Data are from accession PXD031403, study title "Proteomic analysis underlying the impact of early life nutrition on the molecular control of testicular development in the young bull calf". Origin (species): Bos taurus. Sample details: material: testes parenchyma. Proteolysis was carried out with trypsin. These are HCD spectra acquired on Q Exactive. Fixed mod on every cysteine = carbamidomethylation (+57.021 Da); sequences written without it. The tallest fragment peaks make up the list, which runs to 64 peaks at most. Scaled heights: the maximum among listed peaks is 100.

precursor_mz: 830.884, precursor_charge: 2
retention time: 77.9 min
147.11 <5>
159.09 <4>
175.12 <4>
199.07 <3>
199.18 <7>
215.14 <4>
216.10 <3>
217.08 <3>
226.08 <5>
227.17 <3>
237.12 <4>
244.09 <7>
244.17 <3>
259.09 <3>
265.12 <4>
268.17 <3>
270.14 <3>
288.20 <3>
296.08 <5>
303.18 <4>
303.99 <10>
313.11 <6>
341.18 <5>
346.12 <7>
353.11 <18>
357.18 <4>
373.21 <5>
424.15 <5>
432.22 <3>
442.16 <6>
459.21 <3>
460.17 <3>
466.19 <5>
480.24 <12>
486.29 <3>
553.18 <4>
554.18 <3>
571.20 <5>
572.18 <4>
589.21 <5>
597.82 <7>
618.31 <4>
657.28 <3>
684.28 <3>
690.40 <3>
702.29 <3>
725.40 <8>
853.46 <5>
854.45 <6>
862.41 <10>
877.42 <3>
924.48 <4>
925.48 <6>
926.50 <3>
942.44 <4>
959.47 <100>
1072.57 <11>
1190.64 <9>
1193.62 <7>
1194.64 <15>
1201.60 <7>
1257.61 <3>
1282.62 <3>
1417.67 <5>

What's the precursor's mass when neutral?
1659.753 Da, which is the difference m/z − 1.00728 multiplied by 2.

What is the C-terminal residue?
That is arginine (R).

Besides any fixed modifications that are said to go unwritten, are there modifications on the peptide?
No, nothing to report.

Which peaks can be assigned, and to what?
- y1 +R, 175.12
- y2 +Q, 303.18
- y3 +E, 432.22
- y4 +W, 618.31
- y6 +PF, 862.41
- y7 +P, 959.47
- y7++, 480.24
- y8 +L, 1072.57
- y9 +E, 1201.60
- y11 +SE, 1417.67
- b2 +EN, 244.09
- b4 +SE, 460.17
- b5 +E, 589.21
- b6 +L, 702.29
- y7-NH3, 942.44
- b2-H2O, 226.08
- b3-H2O, 313.11
- b4-H2O, 442.16
- b5-H2O, 571.20
- b5-NH3, 572.18
- b6-H2O, 684.28
- a2, 216.10
- internal-SE-H2O, 199.07
- internal-SE, 217.08
- internal-EE, 259.09
- internal-SEE, 346.12
- imm. W, 159.09

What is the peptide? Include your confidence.
ENSEELPPFWEQR
Match probability: 99%

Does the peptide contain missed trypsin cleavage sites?
Count: 0.

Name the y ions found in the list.
y1, y2, y3, y4, y6, y7, y8, y9 and y11.

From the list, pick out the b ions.
b2, b4, b5 and b6.

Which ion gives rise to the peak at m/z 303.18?
m/z 303.18 corresponds to y2, i.e. the last 2 residues (QR), charge 1+.